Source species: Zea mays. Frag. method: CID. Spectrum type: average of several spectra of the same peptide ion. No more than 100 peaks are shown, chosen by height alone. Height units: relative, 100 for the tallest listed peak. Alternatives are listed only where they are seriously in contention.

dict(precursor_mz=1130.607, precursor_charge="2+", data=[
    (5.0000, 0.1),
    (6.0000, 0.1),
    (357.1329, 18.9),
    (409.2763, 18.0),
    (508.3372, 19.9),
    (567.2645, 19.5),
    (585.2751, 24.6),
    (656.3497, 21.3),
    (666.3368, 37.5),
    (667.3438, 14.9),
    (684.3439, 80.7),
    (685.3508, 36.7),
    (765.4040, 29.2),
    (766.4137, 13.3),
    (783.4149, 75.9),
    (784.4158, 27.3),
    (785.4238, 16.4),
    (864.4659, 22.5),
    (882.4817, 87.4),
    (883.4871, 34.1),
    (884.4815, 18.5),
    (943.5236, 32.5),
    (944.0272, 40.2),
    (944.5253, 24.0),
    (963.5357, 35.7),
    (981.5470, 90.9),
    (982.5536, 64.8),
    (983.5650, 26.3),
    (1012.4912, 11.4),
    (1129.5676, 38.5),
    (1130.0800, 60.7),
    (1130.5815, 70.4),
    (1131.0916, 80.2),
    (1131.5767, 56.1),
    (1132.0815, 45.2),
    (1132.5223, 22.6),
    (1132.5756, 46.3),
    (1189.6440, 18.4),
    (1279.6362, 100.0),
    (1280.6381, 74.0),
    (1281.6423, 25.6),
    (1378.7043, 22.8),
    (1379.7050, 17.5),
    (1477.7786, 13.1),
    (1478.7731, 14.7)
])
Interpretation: DASTPLVVVVPGLTSDSAAAYVK
Confidence in the match: probable, 90%
Calculated monoisotopic mass: 2259.1998 Da
Explained intensity: 89%
Bonds covered: 7 of 22
Order taken from the database: D1-T4, P5-L6, P11-L13, T14-K23
Annotated peaks: y10 = 1012.4912, y13 = 1279.6362, y14 = 1378.7043, y15 = 1477.7786, y19(2+) = 943.5236, b6 = 585.2751, b7 = 684.3439, b8 = 783.4149, b9 = 882.4817, b10 = 981.5470, b4-18 = 357.1329, b6-18 = 567.2645, b7-18 = 666.3368, b8-18 = 765.4040, b9-18 = 864.4659, b10-18 = 963.5357, a7 = 656.3497, p(2+) = 1130.5815, int(PLVV) = 409.2763, int(PLVVV) = 508.3372, b7-18 isotope = 667.3438, b7 isotope = 685.3508, b8-18 isotope = 766.4137, b8 isotope = 784.4158, b8 2nd isotope = 785.4238, b9 isotope = 883.4871, b9 2nd isotope = 884.4815, y19(2+) isotope = 944.0272, y19(2+) 2nd isotope = 944.5253, b10 isotope = 982.5536, b10 2nd isotope = 983.5650, p(2+) isotope = 1131.0916, p(2+) 2nd isotope = 1131.5767, p(2+) 3rd isotope = 1132.0815, y13 isotope = 1280.6381, y13 2nd isotope = 1281.6423, y14 isotope = 1379.7050, y15 isotope = 1478.7731